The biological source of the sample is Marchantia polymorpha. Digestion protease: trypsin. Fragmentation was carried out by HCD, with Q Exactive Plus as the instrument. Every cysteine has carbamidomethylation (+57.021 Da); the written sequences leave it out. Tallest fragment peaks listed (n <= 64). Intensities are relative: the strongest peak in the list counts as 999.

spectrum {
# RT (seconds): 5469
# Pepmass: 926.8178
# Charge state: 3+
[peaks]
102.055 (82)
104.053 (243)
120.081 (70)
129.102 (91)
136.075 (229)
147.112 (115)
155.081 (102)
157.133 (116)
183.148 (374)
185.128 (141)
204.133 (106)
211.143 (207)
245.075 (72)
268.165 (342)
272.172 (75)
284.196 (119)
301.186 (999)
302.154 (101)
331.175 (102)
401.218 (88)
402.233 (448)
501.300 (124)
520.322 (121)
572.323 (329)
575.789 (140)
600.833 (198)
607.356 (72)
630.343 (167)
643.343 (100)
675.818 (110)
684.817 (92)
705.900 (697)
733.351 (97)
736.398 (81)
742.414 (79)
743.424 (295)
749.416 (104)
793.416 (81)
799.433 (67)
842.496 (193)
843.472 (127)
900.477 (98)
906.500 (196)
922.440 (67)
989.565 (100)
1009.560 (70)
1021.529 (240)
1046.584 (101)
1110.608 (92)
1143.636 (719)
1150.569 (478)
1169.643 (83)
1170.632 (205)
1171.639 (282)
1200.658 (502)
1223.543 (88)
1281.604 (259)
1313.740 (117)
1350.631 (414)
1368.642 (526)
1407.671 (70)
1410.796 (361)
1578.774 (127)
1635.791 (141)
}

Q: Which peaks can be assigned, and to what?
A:
  147.112 y(1)+ +K
  204.133 y(2)+ +G
  301.186 y(3)+ +P
  402.233 y(4)+ +T
  501.300 y(5)+ +V
  630.343 y(6)+ +E
  743.424 y(7)+ +L
  842.496 y(8)+ +V
  989.565 y(9)+ +F
  1046.584 y(10)+ +G
  1143.636 y(11)+ +P
  572.323 y(11)++
  1200.658 y(12)+ +G
  600.833 y(12)++
  1313.740 y(13)+ +L
  1410.796 y(14)+ +P
  705.900 y(14)++
  749.416 y(15)++ +S
  185.128 b(2)+ +AL
  284.196 b(3)+ +V
  520.322 b(5)+ +VH
  607.356 b(6)+ +S
  736.398 b(7)+ +E
  793.416 b(8)+ +G
  906.500 b(9)+ +L
  1021.529 b(10)+ +D
  1150.569 b(11)+ +E
  575.789 b(11)++
  1281.604 b(12)+ +M
  1368.642 b(13)+ +S
  733.351 b(14)++ +P
  1578.774 b(15)+ +L
  1635.791 b(16)+ +G
  129.102 y(1)-H2O+
  1350.631 b(13)-H2O+
  675.818 b(13)-H2O++
  157.133 a(2)+
  155.081 internal GP
  183.148 internal PL-CO
  211.143 internal PL
  245.075 internal DE
  268.165 internal PLG
  401.218 internal PGFV
  643.343 internal PGFVLE
  102.055 immonium E
  104.053 immonium M
  120.081 immonium F

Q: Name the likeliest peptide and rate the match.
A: ALVVHSEGLDEMSPLGPGFVLEVTPGK (0.99)

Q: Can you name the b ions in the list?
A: b2, b3, b5, b6, b7, b8, b9, b10, b11, b12, b13, b14, b15 and b16.

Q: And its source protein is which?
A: anthranilate phosphoribosyltransferase (Mp_5g05030, A0AAF6BF29), residues 280 to 306; the same sequence is also encoded elsewhere (other genes: 1).